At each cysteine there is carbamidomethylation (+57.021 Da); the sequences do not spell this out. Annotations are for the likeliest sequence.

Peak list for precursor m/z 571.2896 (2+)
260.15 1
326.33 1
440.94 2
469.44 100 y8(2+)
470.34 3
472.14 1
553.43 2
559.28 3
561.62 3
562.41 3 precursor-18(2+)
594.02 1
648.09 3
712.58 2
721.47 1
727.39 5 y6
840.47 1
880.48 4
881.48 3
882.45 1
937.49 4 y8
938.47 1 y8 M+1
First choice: GFPIGCYVTK
Confidence: strong, 90%
Calculated monoisotopic mass: 1140.5638 Da
Share of listed intensity explained: 78%
Bonds covered: 2 of 9
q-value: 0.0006
Observed mass: 1140.565 Da

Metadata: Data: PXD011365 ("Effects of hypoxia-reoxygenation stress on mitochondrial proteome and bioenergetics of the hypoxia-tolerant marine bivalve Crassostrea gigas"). Source species: Magallana gigas. Experimental condition: material: gill mitochondria; extract: phosphoprotein-enriched mitochondrial proteins. The protease used was trypsin. Acquired with CID fragmentation. The fragment scans are low resolution (about ±0.5 m/z).